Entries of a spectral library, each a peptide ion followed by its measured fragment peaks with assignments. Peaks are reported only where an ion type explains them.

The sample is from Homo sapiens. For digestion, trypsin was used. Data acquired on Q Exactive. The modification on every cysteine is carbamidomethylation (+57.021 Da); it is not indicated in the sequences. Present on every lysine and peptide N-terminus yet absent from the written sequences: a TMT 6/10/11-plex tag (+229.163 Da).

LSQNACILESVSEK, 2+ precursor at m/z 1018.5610
230.17 ... 100 "whole tag", 315.26 ... 13 "a1", 343.26 ... 36 "b1", 376.28 ... 38 "y1", 430.28 ... 11 "b2", 505.32 ... 6 "y2",
558.35 ... 7 "b3", 592.35 ... 27 "y3", 672.39 ... 23 "b4", 743.42 ... 8 "b5", 778.45 ... 10 "y5", 903.45 ... 19 "b6",
907.51 ... 10 "y6", 1009.55 ... 6 "precursor-H2O²⁺", 1129.63 ... 7 "b8", 1258.66 ... 10 "b9"
Posterior probability: 99%

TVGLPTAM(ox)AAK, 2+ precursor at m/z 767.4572
171.11 ... 4 "internal-GL", 181.10 ... 6 "internal-PT-H2O", 199.11 ... 4 "internal-PT", 230.17 ... 100 "whole tag", 252.13 ... 7 "internal-PTA-H2O", 270.14 ... 6 "internal-PTA",
303.22 ... 22 "a1", 331.22 ... 53 "b1", 376.28 ... 34 "y1", 402.29 ... 31 "a2", 412.27 ... 4 "b2-H2O", 430.29 ... 30 "b2",
447.31 ... 21 "y2", 459.31 ... 7 "a3", 469.30 ... 4 "b3-H2O", 487.31 ... 91 "b3", 518.35 ... 22 "y3", 572.40 ... 50 "a4",
600.39 ... 45 "b4", 672.42 ... 15 "y5-CH4SO", 735.46 ... 14 "precursor-CH4SO²⁺", 770.50 ... 6 "a6", 773.47 ... 7 "y6-CH4SO", 798.49 ... 9 "b6",
841.53 ... 4 "a7", 869.53 ... 9 "b7", 870.52 ... 54 "y7-CH4SO", 952.57 ... 5 "b8-CH4SO", 1040.63 ... 7 "y9-CH4SO"
Posterior probability: 99%